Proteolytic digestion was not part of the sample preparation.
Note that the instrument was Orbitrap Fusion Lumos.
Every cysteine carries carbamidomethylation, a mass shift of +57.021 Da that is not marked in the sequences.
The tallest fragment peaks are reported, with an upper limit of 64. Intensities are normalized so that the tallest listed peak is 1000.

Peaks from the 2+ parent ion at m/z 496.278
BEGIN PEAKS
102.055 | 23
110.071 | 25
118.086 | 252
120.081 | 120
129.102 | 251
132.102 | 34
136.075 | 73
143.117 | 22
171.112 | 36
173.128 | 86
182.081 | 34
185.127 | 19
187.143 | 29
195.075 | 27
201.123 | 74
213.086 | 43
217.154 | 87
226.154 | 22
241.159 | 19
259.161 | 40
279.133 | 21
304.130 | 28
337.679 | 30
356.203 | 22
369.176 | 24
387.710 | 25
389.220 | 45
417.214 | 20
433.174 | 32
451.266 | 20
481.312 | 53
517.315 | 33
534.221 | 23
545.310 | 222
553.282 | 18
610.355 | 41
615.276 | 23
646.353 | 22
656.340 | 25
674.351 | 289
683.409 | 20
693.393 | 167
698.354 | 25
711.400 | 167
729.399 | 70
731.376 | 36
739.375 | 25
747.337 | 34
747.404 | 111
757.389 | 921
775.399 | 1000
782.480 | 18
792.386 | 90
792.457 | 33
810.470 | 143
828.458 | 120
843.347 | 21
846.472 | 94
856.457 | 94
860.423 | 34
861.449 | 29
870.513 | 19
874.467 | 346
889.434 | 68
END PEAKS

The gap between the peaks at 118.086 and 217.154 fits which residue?
Between the peaks lies a gap of 99.068, matching valine (V), for which the residue mass is 99.068.

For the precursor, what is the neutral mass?
990.541 Da, obtained as 2 × (m/z − 1.00728).

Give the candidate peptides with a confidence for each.
1) KLM(ox)GVETVV	almost certain, 99%

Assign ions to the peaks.
y_1 at 118.086, y_2 at 217.154, b_3 at 389.220, b_5 at 545.310, b_6 at 674.351, b_6^2 at 337.679, b_7 at 775.399, b_8 at 874.467, b_5-CH4SO at 481.312, b_6-CH4SO at 610.355, b_6-H2O at 656.340, b_7-CH4SO at 711.400, b_7-H2O at 757.389, b_8-CH4SO at 810.470, b_8-H2O at 856.457, a_5 at 517.315, a_6 at 646.353, a_7 at 747.404, a_8 at 846.472, int(TV-CO) at 173.128, int(TV) at 201.123, int(M(ox)GV) at 304.130, int(LM(ox)GV) at 417.214, int(M(ox)GVE) at 433.174, imm E at 102.055

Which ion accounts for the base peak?
The m/z 775.399 peak is b_7, meaning the first 7 residues (KLMGVET), charge 1+.

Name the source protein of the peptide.
Dual specificity protein phosphatase 10 (DUSP10, Q9Y6W6, Homo sapiens), residues 474 to 482.

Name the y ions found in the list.
y1 and y2.